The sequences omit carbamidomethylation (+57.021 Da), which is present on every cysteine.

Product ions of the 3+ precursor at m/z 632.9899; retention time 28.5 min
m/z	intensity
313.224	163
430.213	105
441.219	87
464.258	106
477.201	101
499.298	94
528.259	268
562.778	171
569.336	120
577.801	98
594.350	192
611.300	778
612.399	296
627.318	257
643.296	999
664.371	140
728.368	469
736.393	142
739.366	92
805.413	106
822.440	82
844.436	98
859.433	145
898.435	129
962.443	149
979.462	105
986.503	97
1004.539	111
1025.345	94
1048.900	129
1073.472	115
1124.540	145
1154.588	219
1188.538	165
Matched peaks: 441.219 is y3 +M(ox)FK; 528.259 is y4 +S; 627.318 is y5 +V; 728.368 is y6 +T; 962.443 is y8 +SM(ox); 1188.538 is y10 +PE; 643.296 is y11++ +P; 313.224 is b3 +AKL; 664.371 is y6-CH4SO; 898.435 is y8-CH4SO; 1073.472 is y9-H2O; 1124.540 is y10-CH4SO; 611.300 is y11-CH4SO++; 1004.539 is b10-H2O
Likeliest peptide: AKLPTTPPESM(ox)TVSM(ox)FK
Reliability: 0.99
Could also be: none found
Modifications: oxidation on M11 and oxidation on M15
Elemental formula: C83H137N19O27S2
Monoisotopic mass: 1895.9373 Da
Cleavages seen: 8 of 16
Measured neutral mass: 1895.948 Da

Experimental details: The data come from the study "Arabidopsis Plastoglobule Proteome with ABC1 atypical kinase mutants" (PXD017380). Source organism: Arabidopsis thaliana. The sample: strain: Col-0; time: 2.5 weeks growth; medium: soil, 16 hour photoperiod. The protease here was trypsin. Spectra were acquired on Q Exactive.